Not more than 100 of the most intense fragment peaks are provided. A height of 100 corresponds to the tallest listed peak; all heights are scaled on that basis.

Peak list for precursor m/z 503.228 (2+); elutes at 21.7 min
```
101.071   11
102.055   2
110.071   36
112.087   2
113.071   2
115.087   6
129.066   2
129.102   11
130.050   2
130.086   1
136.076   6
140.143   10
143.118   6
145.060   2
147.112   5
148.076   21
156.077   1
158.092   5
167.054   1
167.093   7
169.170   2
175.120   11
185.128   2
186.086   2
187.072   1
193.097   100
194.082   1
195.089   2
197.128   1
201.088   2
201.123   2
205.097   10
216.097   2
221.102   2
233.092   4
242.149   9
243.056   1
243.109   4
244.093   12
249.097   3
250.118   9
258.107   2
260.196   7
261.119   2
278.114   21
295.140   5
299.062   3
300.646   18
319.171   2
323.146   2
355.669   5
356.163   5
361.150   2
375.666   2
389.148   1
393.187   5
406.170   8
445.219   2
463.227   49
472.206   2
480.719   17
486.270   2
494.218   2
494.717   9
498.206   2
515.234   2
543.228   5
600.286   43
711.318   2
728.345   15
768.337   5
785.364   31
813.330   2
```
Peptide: [+57.0215]-YGQHGSGSR
Estimated confidence: 0.80
Neutral mass: 1004.441 Da
Peak labels:
101.07  imm Q
110.07  imm H
112.09  imm R-NH3
136.08  imm Y
145.06  internal-GS
158.09  y1-NH3
167.09  internal-HG-CO
175.12  y1
186.09  internal-GQ
193.10  a1
195.09  internal-HG
250.12  a2
278.11  b2
300.65  y6++
319.17  y3
323.15  internal-GQH
355.67  y7-H2O++
356.16  y7-NH3++
389.15  b3-NH3
393.19  y8++
406.17  b3
445.22  y5-H2O
463.23  y5
494.72  prec-NH3++
515.23  a4
543.23  b4
600.29  y6
711.32  y7-NH3
728.35  y7
768.34  y8-NH3
785.36  y8
813.33  b8-H2O

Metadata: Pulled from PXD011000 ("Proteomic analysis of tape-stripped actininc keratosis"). Sample from Homo sapiens. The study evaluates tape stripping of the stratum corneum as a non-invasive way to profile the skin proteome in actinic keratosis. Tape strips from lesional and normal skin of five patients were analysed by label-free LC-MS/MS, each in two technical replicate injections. Sample conditions: material: skin stratum corneum (tape strip); clinical group: actinic keratosis lesion. Protease: trypsin. Precursors were fragmented using HCD; instrument: Q Exactive.